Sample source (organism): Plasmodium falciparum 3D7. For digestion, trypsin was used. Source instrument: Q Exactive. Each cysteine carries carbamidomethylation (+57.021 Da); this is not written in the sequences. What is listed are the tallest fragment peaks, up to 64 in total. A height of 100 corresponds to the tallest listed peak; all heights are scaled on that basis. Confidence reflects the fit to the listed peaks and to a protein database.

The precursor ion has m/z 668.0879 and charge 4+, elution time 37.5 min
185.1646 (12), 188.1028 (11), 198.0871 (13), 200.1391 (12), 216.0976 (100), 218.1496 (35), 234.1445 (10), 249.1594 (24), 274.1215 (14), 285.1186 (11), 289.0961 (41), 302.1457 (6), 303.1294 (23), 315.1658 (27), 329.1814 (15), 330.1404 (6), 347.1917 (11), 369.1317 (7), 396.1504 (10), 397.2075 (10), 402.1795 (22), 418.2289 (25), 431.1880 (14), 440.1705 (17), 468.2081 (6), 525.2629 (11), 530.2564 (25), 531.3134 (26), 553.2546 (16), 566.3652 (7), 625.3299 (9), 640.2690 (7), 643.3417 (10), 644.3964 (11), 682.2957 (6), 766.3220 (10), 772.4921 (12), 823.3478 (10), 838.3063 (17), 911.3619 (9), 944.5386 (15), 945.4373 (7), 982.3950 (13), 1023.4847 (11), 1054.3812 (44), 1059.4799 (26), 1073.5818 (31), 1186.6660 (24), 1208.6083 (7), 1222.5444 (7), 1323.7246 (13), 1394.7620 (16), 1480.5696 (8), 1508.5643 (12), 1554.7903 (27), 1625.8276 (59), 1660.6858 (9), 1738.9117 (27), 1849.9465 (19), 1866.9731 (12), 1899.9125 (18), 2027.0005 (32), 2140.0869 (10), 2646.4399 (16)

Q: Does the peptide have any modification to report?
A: No, none.

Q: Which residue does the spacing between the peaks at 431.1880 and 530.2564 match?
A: Observed 99.0684, residue mass 99.0684, matched to valine (V).

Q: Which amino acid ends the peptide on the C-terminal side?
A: It is lysine (K).

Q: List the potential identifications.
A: TNSQVICQIACAHIEGDKILAEAK
Posterior probability: 99%
Alternatives: none in contention

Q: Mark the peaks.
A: a(2) at 188.1028, b(2)-H2O at 198.0871, y(2)-H2O at 200.1391, b(2) at 216.0976, y(2) at 218.1496, int(IC) at 274.1215, b(3)-H2O at 285.1186, int(CQ) at 289.0961, b(3) at 303.1294, int(SQV) at 315.1658, y(3)-H2O at 329.1814, int(NSQ) at 330.1404, y(3) at 347.1917, int(CAH) at 369.1317, int(ICQ) at 402.1795, y(4) at 418.2289, b(4) at 431.1880, int(ACAH) at 440.1705, b(5) at 530.2564, y(5) at 531.3134, b(6)-H2O at 625.3299, b(6) at 643.3417, y(6) at 644.3964, y(7) at 772.4921, y(9) at 944.5386, y(10) at 1073.5818, y(11) at 1186.6660, y(12) at 1323.7246, y(13) at 1394.7620, y(14) at 1554.7903, y(15) at 1625.8276, y(16) at 1738.9117, y(17)-NH3 at 1849.9465, y(17) at 1866.9731, y(18) at 2027.0005, y(19) at 2140.0869

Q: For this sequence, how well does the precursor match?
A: The theoretical m/z is 668.0901, which gives an error of -3.3 ppm.

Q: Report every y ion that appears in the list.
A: y2, y3, y4, y5, y6, y7, y9, y10, y11, y12, y13, y14, y15, y16, y17, y18 and y19.

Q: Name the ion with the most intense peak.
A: The peak at m/z 216.0976 comes from b(2), that is, the first 2 residues (TN), charge 1+.